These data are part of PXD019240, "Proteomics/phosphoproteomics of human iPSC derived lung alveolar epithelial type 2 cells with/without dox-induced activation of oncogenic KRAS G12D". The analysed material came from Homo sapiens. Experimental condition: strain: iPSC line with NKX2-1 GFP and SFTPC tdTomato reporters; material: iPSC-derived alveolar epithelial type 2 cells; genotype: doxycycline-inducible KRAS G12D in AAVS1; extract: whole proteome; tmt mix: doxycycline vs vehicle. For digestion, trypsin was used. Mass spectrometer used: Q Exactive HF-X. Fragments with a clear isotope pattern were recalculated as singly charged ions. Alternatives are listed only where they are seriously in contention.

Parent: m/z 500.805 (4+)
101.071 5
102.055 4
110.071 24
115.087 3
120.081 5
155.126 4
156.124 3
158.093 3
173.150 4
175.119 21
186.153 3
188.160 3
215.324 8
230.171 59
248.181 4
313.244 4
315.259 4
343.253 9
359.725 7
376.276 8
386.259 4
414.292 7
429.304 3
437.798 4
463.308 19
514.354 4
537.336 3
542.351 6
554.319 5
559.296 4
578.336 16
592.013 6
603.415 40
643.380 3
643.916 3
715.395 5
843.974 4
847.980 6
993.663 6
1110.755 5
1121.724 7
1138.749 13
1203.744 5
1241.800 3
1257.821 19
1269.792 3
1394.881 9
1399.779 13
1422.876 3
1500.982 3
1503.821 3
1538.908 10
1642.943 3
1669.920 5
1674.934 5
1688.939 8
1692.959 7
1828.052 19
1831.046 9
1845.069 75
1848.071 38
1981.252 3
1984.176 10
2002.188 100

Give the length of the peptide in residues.
The peptide is 11 residues long.

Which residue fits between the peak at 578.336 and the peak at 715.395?
A gap of 137.059 fits histidine (H), residue mass 137.059.

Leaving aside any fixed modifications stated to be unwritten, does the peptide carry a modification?
Yes, the peptide is modified: a TMT 6/10/11-plex tag on the N-terminus, a TMT 6/10/11-plex tag on K5 and a TMT 6/10/11-plex tag on K11.

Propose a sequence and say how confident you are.
* [+229.1629]-RPAVK[+229.1629]QFHDSK[+229.1629] | 0.99

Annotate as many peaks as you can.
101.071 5 Imm-Q
102.055 4 ?
110.071 24 Imm-H
115.087 3 ?
120.081 5 Imm-F
155.126 4 ?
156.124 3 ?
158.093 3 ?
173.150 4 ?
175.119 21 ?
186.153 3 ?
188.160 3 ?
215.324 8 ?
230.171 59 whole tag
248.181 4 ?
313.244 4 ?
315.259 4 ?
343.253 9 ?
359.725 7 ?
376.276 8 y1
386.259 4 ?
414.292 7 ?
429.304 3 ?
437.798 4 ?
463.308 19 y2
514.354 4 ?
537.336 3 b3-17
542.351 6 ?
554.319 5 ?
559.296 4 ?
578.336 16 y3
592.013 6 ?
603.415 40 ?
643.380 3 ?
643.916 3 ?
715.395 5 y4
843.974 4 ?
847.980 6 ?
993.663 6 b5-17
1110.755 5 a6
1121.724 7 b6-17
1138.749 13 b6
1203.744 5 ?
1241.800 3 ?
1257.821 19 ?
1269.792 3 ?
1394.881 9 a8
1399.779 13 ?
1422.876 3 b8
1500.982 3 ?
1503.821 3 ?
1538.908 10 ?
1642.943 3 ?
1669.920 5 ?
1674.934 5 ?
1688.939 8 ?
1692.959 7 ?
1828.052 19 ?
1831.046 9 ?
1845.069 75 ?
1848.071 38 ?
1981.252 3 ?
1984.176 10 ?
2002.188 100 ?

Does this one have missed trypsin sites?
1: after K5.

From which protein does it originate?
Large ribosomal subunit protein eL20 (RPL18A, Q02543), residues 139 to 149.